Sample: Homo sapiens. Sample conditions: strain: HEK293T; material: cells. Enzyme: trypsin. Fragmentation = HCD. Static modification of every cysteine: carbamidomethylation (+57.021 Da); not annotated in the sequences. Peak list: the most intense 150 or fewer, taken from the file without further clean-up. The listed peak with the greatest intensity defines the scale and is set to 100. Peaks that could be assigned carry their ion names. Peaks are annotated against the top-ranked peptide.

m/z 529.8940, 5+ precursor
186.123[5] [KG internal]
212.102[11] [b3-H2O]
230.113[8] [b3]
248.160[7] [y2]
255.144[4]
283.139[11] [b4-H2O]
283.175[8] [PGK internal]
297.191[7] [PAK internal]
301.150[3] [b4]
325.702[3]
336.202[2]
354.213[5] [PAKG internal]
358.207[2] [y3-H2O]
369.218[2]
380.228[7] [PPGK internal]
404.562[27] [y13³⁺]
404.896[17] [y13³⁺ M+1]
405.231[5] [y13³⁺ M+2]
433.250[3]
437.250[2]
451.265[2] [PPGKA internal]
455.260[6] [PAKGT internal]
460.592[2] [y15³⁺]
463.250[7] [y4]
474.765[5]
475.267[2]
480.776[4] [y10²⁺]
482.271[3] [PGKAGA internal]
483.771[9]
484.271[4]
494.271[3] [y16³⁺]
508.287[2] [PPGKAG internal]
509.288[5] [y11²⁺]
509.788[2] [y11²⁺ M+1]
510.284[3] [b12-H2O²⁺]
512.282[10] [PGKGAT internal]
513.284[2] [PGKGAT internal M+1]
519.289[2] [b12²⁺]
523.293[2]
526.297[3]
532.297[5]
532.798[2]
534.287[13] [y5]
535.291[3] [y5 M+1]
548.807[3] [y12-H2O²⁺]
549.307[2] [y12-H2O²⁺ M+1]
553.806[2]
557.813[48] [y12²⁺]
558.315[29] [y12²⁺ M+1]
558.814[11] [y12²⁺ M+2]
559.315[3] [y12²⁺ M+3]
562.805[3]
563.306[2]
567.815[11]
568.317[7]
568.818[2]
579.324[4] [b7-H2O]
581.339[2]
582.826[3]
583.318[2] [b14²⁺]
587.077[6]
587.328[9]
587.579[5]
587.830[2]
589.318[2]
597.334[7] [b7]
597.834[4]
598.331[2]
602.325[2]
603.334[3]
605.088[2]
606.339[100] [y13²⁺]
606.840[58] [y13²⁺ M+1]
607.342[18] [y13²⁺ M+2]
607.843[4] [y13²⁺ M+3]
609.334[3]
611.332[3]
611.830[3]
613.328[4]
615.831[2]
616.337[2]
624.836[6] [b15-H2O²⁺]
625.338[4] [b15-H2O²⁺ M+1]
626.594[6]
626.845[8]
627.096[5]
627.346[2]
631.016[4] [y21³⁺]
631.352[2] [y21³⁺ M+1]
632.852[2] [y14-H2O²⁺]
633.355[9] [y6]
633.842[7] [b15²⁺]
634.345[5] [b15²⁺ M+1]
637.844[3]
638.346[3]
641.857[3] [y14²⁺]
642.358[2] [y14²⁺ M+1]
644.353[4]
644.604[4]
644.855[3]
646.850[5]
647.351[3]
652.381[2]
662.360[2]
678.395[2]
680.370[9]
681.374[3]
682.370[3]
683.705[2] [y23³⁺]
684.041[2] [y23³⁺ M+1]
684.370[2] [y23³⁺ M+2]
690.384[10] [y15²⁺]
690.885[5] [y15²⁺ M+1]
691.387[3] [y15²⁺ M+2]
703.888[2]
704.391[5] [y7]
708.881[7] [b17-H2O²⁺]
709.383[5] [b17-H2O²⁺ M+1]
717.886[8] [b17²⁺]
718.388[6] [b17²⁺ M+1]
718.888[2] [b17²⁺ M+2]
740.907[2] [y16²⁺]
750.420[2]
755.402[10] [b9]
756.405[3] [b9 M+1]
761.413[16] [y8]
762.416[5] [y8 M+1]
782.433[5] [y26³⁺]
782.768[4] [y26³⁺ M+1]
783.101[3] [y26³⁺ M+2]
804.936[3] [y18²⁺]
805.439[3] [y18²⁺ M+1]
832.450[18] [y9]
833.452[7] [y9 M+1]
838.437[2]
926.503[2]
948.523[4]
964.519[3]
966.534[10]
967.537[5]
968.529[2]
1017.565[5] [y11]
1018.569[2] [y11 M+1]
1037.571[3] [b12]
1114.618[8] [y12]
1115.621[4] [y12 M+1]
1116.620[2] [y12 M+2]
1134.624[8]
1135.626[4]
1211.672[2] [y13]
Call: AASAPAKGTPGKGATPAPPGKAGAVASQTK
ID confidence: confident
Mods: none
Mass error: +1.5 ppm
Protein's organism: Homo sapiens
Precursor neutral mass: 2644.434 Da
Residues whose order the peaks leave open: A1-S3, P5-K7, G8-T9, P10-K12, G13-A14, S27-Q28, T29-K30